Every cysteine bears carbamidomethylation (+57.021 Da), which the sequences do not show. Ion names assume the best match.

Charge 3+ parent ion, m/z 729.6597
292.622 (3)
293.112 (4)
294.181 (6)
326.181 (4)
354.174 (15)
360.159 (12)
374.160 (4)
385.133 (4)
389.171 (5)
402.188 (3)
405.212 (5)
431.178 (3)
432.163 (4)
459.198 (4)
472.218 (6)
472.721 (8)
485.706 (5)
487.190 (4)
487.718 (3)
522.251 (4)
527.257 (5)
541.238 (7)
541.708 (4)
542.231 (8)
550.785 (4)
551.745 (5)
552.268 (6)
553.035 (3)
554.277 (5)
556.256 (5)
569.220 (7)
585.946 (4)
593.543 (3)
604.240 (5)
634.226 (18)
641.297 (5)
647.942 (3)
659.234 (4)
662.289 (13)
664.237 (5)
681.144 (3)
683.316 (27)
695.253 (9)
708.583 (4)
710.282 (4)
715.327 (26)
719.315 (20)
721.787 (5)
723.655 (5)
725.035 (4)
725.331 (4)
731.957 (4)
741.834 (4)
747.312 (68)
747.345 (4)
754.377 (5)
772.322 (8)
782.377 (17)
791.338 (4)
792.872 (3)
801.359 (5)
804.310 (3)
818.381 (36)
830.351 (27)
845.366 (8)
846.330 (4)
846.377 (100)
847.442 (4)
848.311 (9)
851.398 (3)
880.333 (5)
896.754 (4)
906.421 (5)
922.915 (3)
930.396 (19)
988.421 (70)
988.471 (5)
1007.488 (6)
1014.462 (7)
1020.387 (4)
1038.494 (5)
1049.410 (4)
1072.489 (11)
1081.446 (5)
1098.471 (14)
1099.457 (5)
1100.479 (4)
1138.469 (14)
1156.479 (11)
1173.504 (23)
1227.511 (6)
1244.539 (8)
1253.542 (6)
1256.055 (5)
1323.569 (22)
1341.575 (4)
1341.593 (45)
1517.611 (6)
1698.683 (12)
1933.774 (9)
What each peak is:
| m/z | ion |
|---|---|
| 293.112 | b2 |
| 294.181 | y2 |
| 354.174 | internal PAGQ |
| 374.160 | b6++ |
| 405.212 | y3-H2O |
| 459.198 | a4 |
| 472.218 | b8++ |
| 485.706 | y8-H2O++ |
| 487.190 | b4 |
| 552.268 | y4 |
| 569.220 | internal YEEF |
| 634.226 | b5 |
| 662.289 | y12-H2O++ |
| 683.316 | b6-CH4SO |
| 715.327 | y5 |
| 719.315 | a6 |
| 723.655 | precursor-H2O+++ |
| 747.312 | b6 |
| 782.377 | b7-CH4SO |
| 818.381 | a7 |
| 830.351 | y6 |
| 846.377 | b7 |
| 988.421 | y8 |
| 1007.488 | b10-CH4SO |
| 1014.462 | b9 |
| 1098.471 | y9-H2O |
| 1099.457 | y9-NH3 |
| 1156.479 | y10-NH3 |
| 1173.504 | y10 |
| 1227.511 | y11-NH3 |
| 1244.539 | y11 |
| 1323.569 | y12-H2O |
| 1341.593 | y12 |
Candidate: YEGHM[Oxidation]IVPAGQGTDYEEFK (confidence 0.99)
Mods: oxidation on M5
Chemical formula: C97H139N23O33S
Monoisotopic mass: 2185.9626 Da
Matched intensity: 64%
Backbone bonds with an ion: 12 of 18
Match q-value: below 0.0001

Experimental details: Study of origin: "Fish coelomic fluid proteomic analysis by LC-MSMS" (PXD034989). Proteins were subjected to digestion with trypsin. Data were collected on timsTOF Pro.